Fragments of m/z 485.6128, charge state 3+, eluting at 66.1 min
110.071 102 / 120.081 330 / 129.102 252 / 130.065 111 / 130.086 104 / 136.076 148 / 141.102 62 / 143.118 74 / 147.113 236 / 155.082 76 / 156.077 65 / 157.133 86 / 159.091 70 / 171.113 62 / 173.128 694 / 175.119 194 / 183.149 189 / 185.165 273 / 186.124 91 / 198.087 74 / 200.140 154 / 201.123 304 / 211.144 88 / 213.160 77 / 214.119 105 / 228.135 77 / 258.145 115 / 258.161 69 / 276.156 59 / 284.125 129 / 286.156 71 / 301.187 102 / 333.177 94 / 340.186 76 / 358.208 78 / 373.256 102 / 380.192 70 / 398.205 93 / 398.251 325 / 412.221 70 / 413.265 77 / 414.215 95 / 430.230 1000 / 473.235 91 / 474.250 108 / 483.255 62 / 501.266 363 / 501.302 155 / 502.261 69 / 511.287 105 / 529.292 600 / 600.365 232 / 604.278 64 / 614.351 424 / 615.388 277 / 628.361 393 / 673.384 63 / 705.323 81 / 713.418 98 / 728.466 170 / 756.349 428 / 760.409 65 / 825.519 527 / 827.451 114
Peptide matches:
1. SLASGLVNVLAPGEK	99%
Mods: none
Formula: C64H111N17O21
Bond coverage: 10 of 14
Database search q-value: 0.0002
Protein: uroporphyrinogen-III C-methyltransferase (cobA, A0A857DLD4)
Taxon: Dehalobacter restrictus
Observed mass: 1453.817 Da
Fragment assignments: y1 147.113, y2 276.156, y3 333.177, y4 430.230, y5 501.266, y6 614.351, y7 713.418, b2 201.123, b6 529.292, b7 628.361, y1-H2O 129.102, y1-NH3 130.086, y2-H2O 258.145, y4-H2O 412.221, y5-H2O 483.255, b5-H2O 398.205, b6-H2O 511.287, a2 173.128, a6 501.302, internal GL-CO 143.118, internal PG 155.082, internal GL 171.113, internal LV-CO 185.165, internal VN-CO 186.124, internal LV 213.160, internal VN 214.119, internal PGE 284.125

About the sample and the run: The analysed material came from Dehalobacter restrictus. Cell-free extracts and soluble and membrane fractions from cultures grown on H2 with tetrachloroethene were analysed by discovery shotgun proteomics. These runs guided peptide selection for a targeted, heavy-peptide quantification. The peptides come from proteins digested with trypsin. Which instrument and fragmentation? Orbitrap Exploris 480 and HCD.